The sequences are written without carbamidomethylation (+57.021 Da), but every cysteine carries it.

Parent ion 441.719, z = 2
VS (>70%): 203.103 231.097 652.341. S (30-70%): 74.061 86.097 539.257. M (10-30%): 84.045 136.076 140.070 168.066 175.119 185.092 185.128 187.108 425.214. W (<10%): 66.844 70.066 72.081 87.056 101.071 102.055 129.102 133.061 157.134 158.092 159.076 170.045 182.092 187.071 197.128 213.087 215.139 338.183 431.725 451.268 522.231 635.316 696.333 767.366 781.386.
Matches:
* TELNSYR 0.99
Calculated monoisotopic mass: 881.4243 Da; Share of listed intensity explained: 75%; Backbone bonds with an ion: 6 of 6; Source protein: Median body protein (GL50803_0016343, A8BER9); Protein's organism: Giardia intestinalis; Neutral mass: 881.423 Da
What each peak is:
175.119,y1
338.183,y2
425.214,y3
539.257,y4
652.341,y5
781.386,y6
231.097,b2
158.092,y1-NH3
522.231,y4-NH3
635.316,y5-NH3
213.087,b2-H2O
74.061,a1
203.103,a2
84.045,Imm-E-H2O
86.097,Imm-L/I
87.056,Imm-N
102.055,Imm-E
136.076,Imm-Y

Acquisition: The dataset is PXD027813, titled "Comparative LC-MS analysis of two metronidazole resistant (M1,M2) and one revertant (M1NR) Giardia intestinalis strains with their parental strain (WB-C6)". The material is from Giardia lamblia ATCC 50803. Conditions of this sample: material: trophozoite cells; medium: TYI-S-33; strain: WB-C6; genotype: parental, metronidazole sensitive. Protease: trypsin. These are HCD spectra acquired on Q Exactive Plus.